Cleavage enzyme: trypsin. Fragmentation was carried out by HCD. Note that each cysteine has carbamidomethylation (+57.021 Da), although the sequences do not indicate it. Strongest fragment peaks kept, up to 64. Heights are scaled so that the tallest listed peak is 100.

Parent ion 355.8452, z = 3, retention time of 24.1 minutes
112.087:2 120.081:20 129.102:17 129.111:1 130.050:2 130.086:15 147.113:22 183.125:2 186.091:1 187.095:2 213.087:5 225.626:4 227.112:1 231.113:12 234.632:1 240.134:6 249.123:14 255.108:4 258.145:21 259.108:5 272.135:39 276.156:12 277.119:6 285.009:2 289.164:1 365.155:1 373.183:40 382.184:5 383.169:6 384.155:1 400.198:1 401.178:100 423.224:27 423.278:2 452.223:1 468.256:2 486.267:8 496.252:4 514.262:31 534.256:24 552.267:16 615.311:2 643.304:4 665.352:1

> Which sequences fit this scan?
RDELEFEK
Probability: 0.99
Other candidates: nothing close

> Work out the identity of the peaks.
112.087 [R-NH3 immonium], 120.081 [F immonium], 129.102 [y1-H2O], 129.111 [a1], 130.086 [y1-NH3], 147.113 [y1], 249.123 [b4-NH3^2], 255.108 [b2-NH3], 258.145 [y2-H2O], 259.108 [EF-H2O internal], 272.135 [b2], 276.156 [y2], 277.119 [EF internal], 373.183 [a3], 383.169 [b3-H2O], 384.155 [b3-NH3], 401.178 [b3], 423.224 [y3], 486.267 [a4], 496.252 [b4-H2O], 514.262 [b4], 534.256 [y4-H2O], 552.267 [y4], 615.311 [a5], 643.304 [b5], 665.352 [y5]